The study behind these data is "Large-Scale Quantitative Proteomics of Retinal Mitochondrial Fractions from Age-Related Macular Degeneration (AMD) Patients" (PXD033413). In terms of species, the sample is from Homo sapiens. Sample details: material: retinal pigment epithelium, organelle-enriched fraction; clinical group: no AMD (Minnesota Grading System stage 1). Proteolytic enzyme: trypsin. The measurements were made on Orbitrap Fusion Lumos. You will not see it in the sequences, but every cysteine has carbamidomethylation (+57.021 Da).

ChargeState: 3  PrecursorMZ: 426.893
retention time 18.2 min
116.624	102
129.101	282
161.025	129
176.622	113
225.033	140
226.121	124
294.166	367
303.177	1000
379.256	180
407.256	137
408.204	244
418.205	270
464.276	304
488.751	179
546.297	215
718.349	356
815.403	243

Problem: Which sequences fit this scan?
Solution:
#1 RHIGPGDKDQR | 0.99

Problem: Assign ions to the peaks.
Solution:
303.177  y2+
418.205  y3+
546.297  y4+
718.349  y6+
815.403  y7+
408.204  y7++
294.166  b2+
407.256  b3+
464.276  b4+
488.751  b9++
379.256  a3+

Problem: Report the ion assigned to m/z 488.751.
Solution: The identity of the m/z 488.751 peak is b9++: the first 9 residues (RHIGPGDKD), charge 2+.

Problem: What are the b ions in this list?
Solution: b2, b3, b4 and b9.

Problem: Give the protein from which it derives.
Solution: Glycine dehydrogenase (decarboxylating), mitochondrial (GLDC, P23378), residues 66 to 76.

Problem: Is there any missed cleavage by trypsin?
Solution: It contains 2, located after R1 and K8.